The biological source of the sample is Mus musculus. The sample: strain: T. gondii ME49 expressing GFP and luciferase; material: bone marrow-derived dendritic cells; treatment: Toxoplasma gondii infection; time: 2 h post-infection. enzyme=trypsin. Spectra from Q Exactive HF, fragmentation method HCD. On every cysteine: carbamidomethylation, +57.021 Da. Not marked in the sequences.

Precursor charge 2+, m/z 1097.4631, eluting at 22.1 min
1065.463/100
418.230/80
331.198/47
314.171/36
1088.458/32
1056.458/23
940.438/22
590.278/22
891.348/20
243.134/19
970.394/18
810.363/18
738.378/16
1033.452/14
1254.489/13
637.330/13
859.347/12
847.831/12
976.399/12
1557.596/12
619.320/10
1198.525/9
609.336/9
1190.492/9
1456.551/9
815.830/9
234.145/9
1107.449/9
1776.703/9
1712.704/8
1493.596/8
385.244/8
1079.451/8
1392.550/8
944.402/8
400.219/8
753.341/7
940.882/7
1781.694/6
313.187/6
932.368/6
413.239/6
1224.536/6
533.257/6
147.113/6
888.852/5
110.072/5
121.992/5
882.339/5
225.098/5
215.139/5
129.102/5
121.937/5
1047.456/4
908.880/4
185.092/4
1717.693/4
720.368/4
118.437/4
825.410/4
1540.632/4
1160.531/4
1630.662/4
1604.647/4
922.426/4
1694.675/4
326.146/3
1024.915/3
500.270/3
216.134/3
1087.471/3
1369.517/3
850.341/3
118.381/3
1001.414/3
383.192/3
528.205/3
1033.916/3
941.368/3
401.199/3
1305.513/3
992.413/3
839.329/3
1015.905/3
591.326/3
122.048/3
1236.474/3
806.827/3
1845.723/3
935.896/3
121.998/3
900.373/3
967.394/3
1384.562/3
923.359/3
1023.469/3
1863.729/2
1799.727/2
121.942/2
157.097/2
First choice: LEAVSHTSDM(ox)HCGYGDSPSK
Est. probability: 0.99
Mods: oxidation on M10; Chemical formula: C89H136N26O35S2; Calculated mass: 2192.9103 Da; Precursor mass error: +0.6 ppm; Intensity explained: 86%; Bonds covered: 18 of 19; Protein match: Adenylyl cyclase-associated protein 1 (Cap1, P40124); Location: 18-37; Taxon: Mus musculus; Order taken from the database: L1-E2
Peak labels:
ion	m/z
y1 +K	147.11
y2 +S	234.15
y3 +P	331.20
y4 +S	418.23
y5 +D	533.26
y6 +G	590.28
y7 +Y	753.34
y8 +G	810.36
y9 +C	970.39
y10 +H	1107.45
y11 +M(ox)	1254.49
y12 +D	1369.52
y13 +S	1456.55
y14 +T	1557.60
y15²⁺ +H	847.83
y16 +S	1781.69
y16²⁺	891.35
y17²⁺ +V	940.88
y18²⁺ +A	976.40
b2 +LE	243.13
b3 +A	314.17
b4 +V	413.24
b5 +S	500.27
b6 +H	637.33
b7 +T	738.38
b8 +S	825.41
b9 +D	940.44
b10 +M(ox)	1087.47
b11 +H	1224.54
b12 +C	1384.56
b14 +GY	1604.65
b16 +GD	1776.70
b16²⁺	888.85
b17 +S	1863.73
b17²⁺	932.37
y1-H2O	129.10
y2-H2O	216.13
y3-H2O	313.19
y4-H2O	400.22
y4-NH3	401.20
y11-CH4SO	1190.49
y11-H2O	1236.47
y12-CH4SO	1305.51
y13-CH4SO	1392.55
y14-CH4SO	1493.60
y15-CH4SO	1630.66
y15-CH4SO²⁺	815.83
y16-CH4SO	1717.69
y16-CH4SO²⁺	859.35
y16-H2O²⁺	882.34
y17-CH4SO²⁺	908.88
y18-CH4SO²⁺	944.40
y18-H2O²⁺	967.39
b6-H2O	619.32
b7-H2O	720.37
b9-H2O	922.43
b10-CH4SO	1023.47
b11-CH4SO	1160.53
b16-CH4SO	1712.70
b17-CH4SO	1799.73
b17-H2O	1845.72
b17-H2O²⁺	923.36
a2	215.14
a4	385.24
a6	609.34
precursor-CH4SO²⁺	1065.46
precursor-H2O²⁺	1088.46
internal-SP-CO	157.10
internal-SP	185.09
internal-SH	225.10
internal-SHT	326.15
immonium H	110.07